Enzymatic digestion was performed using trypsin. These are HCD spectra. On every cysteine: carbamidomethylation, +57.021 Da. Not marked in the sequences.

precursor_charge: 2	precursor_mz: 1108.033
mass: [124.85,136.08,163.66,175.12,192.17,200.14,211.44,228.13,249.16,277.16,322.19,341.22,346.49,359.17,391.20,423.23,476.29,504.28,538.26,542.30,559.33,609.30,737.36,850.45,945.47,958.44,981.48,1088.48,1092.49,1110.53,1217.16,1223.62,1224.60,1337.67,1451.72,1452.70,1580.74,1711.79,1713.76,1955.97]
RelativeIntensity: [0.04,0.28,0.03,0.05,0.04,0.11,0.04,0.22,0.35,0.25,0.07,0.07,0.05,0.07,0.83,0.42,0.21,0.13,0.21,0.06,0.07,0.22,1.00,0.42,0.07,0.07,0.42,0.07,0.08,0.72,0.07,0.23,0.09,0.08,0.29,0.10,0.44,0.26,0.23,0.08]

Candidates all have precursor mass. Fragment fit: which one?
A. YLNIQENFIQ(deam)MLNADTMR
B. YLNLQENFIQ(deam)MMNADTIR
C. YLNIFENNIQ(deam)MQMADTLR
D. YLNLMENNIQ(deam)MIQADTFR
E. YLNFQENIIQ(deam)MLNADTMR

YLNLMENNIQ(deam)MIQADTFR, listed as D. b and y ions with a match: 5 for A, 5 for B, 5 for C, 17 for D and 4 for E.

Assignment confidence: 0.99
Matched peaks: 136.08 immonium Y; 175.12 y1; 200.14 int. LN-CO; 228.13 int. LN; 249.16 a2; 277.16 b2; 322.19 y2; 341.22 int. LNL; 359.17 int. NLM; 391.20 b3; 423.23 y3; 476.29 a4; 504.28 b4; 538.26 y4; 609.30 y5; 737.36 y6; 850.45 y7; 981.48 y8; 1110.53 y9; 1223.62 y10; 1337.67 y11; 1451.72 y12; 1580.74 y13; 1711.79 y14